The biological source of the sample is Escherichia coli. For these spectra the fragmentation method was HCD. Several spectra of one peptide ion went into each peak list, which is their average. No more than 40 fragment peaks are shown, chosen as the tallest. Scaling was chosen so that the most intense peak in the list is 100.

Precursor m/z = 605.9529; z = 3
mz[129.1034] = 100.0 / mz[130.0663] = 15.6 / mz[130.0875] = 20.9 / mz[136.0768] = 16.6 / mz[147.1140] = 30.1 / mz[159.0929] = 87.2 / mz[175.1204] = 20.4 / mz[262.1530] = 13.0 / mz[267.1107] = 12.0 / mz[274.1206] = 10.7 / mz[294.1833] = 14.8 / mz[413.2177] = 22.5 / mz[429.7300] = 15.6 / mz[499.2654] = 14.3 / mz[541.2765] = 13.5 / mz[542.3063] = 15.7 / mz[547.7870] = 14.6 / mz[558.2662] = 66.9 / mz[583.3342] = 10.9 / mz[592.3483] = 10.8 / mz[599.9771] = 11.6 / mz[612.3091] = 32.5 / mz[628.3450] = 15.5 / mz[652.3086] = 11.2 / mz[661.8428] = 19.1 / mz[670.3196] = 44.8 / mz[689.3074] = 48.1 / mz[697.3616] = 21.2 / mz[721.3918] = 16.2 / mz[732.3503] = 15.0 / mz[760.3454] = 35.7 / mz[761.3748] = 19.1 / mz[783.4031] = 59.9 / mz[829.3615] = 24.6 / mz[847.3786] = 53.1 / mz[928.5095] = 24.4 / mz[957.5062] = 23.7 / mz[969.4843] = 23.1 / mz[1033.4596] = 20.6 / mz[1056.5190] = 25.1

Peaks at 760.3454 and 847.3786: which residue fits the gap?
Measured gap 87.0332 versus residue mass 87.0320: a match to serine (S).

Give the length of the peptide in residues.
A total of 15 residues.

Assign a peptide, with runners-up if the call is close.
RANSEMASWLEQHEK
ID confidence: 99%

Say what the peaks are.
y1-H2O 129.10
y1-NH3 130.09
y1 147.11
imm. W 159.09
internal-HE 267.11
internal-SW 274.12
y3 413.22
y4 541.28
b5 558.27
y5-H2O 652.31
y5 670.32
b6 689.31
a7 732.35
b7 760.35
y6 783.40
b8-H2O 829.36
b8 847.38
y7 969.48
b9 1033.46
y8 1056.52